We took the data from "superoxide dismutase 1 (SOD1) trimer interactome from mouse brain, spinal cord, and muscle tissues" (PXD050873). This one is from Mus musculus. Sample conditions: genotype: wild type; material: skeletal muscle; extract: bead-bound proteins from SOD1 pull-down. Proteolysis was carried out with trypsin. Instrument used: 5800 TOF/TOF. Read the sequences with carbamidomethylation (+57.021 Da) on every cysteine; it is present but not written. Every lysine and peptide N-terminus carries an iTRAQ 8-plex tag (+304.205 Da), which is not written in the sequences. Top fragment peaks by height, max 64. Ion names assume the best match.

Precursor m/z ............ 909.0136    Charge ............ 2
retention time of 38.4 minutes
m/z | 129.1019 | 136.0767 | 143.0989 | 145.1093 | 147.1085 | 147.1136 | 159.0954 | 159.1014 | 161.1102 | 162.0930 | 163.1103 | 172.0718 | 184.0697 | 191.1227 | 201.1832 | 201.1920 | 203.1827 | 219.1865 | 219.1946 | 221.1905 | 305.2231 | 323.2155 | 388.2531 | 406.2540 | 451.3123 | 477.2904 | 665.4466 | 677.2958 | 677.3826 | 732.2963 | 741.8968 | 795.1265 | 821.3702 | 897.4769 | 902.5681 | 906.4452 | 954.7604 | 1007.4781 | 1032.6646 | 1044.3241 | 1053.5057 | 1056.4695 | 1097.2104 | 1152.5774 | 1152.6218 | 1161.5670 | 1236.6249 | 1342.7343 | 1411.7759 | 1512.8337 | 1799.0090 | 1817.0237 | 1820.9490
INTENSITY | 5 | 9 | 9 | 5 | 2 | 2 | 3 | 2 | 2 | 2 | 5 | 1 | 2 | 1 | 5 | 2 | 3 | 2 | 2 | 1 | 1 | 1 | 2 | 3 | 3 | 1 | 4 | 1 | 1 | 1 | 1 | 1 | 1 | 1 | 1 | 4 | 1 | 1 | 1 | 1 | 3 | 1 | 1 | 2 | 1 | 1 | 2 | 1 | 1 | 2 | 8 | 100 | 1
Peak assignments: b(1) 406.2540, y(1) 451.3123, b(2) 477.2904, y(3) 665.4466, b(4) 677.3826, b(6) 906.4452, b(7) 1053.5057, b(8) 1152.5774, b(9)-NH3 1236.6249, y(10) 1411.7759, precursor 1817.0237
ID: TAAENDFVTLK
Certainty: 90%
Chemical formula: C67[13C]14H133N19[15N]2O25 | Monoisotopic mass: 1816.0192 Da | Mass error: -3.6 ppm | Neutral mass: 1816.013 Da | Residues whose order the peaks leave open: A3-E4, N5-D6, T9-L10